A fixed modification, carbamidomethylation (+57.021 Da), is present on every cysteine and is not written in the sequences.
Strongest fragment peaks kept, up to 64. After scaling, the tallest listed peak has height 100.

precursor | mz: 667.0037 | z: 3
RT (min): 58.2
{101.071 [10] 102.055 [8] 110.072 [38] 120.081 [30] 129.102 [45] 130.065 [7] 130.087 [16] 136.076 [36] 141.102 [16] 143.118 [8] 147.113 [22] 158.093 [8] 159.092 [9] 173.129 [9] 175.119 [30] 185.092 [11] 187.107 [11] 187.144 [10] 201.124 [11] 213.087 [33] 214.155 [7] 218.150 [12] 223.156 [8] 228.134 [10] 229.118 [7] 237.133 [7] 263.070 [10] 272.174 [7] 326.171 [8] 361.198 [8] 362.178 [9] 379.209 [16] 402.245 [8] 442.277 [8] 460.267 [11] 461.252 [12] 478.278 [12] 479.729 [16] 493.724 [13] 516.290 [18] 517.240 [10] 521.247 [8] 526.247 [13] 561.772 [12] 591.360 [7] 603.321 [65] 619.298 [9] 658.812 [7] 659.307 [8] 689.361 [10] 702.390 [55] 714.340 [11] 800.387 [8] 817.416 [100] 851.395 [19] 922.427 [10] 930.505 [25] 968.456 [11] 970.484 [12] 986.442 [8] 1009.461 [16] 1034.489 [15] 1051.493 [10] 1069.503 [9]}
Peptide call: QIHVIDM(ox)DTIDVSNLNR
Match probability: 0.99
Mods: oxidation on M7
Elemental formula: C83H139N25O30S
Calculated mass: 1997.9840 Da
Cleavages seen: 11 of 16
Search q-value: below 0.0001
From protein: NEDD8-activating enzyme E1 catalytic subunit (UBA3, Q8TBC4)
Location: 95-111
Organism: Homo sapiens
Measured neutral mass: 1997.989 Da
Residues the ladder does not order: Q1-H3, D6-D8, L15-N16
Peak identities: y7 = 817.416, y5 = 603.321, y6 = 702.390, imm H = 110.072, y1 = 175.119, y8 = 930.505, y4 = 516.290, b3 = 379.209, b9-H2O²⁺ = 526.247, b4 = 478.278, b4-NH3 = 461.252, int. ID-CO = 201.124, b4-H2O = 460.267, b8 = 968.456, int. VS = 187.107, int. DM(ox) = 263.070, b6-NH3 = 689.361, a1 = 101.071, int. NL = 228.134, b9-H2O = 1051.493, b9 = 1069.503, b3-H2O = 361.198, y3 = 402.245, y7-NH3 = 800.387, y1-NH3 = 158.093, a2 = 214.155, b5 = 591.360, int. HV = 237.133, int. ID = 229.118

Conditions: The material is from Homo sapiens. Sample conditions: strain: VCaP; material: prostate cancer cell line. The enzyme used for digestion was trypsin. Run on Q Exactive Plus, fragmented with HCD.